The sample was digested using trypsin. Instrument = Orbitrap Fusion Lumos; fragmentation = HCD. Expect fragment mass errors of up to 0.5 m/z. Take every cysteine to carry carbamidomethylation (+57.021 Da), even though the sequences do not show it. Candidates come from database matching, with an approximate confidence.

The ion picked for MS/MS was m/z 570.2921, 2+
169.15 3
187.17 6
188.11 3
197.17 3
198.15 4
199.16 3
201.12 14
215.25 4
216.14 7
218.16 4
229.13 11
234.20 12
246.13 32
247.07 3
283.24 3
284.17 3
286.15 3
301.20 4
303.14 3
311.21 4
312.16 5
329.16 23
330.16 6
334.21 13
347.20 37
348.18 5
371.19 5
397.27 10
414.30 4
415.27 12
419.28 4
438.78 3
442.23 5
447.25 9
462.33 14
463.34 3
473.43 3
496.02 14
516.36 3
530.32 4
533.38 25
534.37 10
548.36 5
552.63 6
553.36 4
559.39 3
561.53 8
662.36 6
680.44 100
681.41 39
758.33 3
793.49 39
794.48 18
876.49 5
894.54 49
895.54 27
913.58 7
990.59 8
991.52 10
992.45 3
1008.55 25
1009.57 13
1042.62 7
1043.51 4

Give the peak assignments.
y2 +SK 234.20; y4 +DL 462.33; y5 +A 533.38; y6 +F 680.44; y7 +I 793.49; y7 2+ 397.27; y8 +T 894.54; y9 +N 1008.55; b2 +MN 246.13; y2-H2O 216.14; y5-NH3 516.36; y6-H2O 662.36; y8-H2O 876.49; y9-H2O 990.59; y9-NH3 991.52; y9-H2O 2+ 496.02; b2-NH3 229.13; b3-H2O 329.16; b4-H2O 442.23; a2 218.16; b3 or y3 347.20; y4 iso1 463.34; y5 iso1 534.37; y6 iso1 681.41; y7 iso1 794.48; y8 iso1 895.54; y9-NH3 iso1 992.45; y9 iso1 1009.57

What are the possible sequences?
* MNTIFADLSK (prob. 0.99)

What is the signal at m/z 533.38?
The signal at m/z 533.38 corresponds to y5, namely the last 5 residues (ADLSK), charge 1+.

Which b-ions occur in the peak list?
b2.